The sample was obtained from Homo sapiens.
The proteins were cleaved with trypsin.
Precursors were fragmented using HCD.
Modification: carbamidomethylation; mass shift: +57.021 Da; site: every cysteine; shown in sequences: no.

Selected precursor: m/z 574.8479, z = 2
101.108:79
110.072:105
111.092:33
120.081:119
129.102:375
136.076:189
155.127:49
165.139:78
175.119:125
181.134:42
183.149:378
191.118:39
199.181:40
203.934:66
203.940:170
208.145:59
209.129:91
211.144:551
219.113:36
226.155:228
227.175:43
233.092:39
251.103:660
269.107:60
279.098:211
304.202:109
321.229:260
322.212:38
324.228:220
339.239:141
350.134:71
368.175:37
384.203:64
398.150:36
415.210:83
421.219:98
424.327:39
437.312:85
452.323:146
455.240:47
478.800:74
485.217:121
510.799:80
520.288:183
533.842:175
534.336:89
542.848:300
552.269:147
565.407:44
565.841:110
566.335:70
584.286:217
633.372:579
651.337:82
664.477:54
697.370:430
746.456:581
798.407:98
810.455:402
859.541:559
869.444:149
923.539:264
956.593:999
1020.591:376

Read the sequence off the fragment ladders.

A precursor at m/z 574.8479 with charge 2+ means a neutral mass of 1147.681 Da.

Reading from the C-terminal end, the y series starts at water plus a proton (19.018):
y1 175.119: +156.101 = R
y3 485.217: +310.098 = a gap consistent with M(+15.99) + Y
y4 584.286: +99.069 = V
y5 697.370: +113.084 = L/I
y6 810.455: +113.085 = L/I
y7 923.539: +113.084 = L/I
y8 1020.591: +97.052 = P
MH+ - last y ion: 128.10 = K

The b ions, taken from the N-terminus, build up from a proton (1.007):
b2 226.155: +225.148 = a gap consistent with K + P
b3 339.239: +113.084 = L/I
b4 452.323: +113.084 = L/I
b5 565.407: +113.084 = L/I
b6 664.477: +99.070 = V
Spacing between the final b ion and MH+ minus water: 466.20 = a gap that this step does not resolve

Result: KPLLLV<gap 310.098>R, incomplete where a mass is shown. Leu and Ile weigh the same, so both are written L.

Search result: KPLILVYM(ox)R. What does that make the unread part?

310.098 = YM(ox) (calculated 310.099)
The peptide's calculated mass is 1147.679 Da.

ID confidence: firm, 99%
What each peak is:
101.108	a1
136.076	immonium Y
175.119	y1
208.145	b2-H2O
209.129	b2-NH3
226.155	b2
321.229	b3-H2O
322.212	b3-NH3
324.228	b6-NH3²⁺
339.239	b3
421.219	y3-CH4SO
424.327	a4
437.312	internal PLIL
452.323	b4
478.800	y8-CH4SO²⁺
485.217	y3
510.799	y8²⁺
520.288	y4-CH4SO
542.848	prec-CH4SO²⁺
565.407	b5
565.841	prec-H2O²⁺
566.335	prec-NH3²⁺
584.286	y4
633.372	y5-CH4SO
664.477	b6
697.370	y5
746.456	y6-CH4SO
810.455	y6
859.541	y7-CH4SO
923.539	y7
956.593	y8-CH4SO
1020.591	y8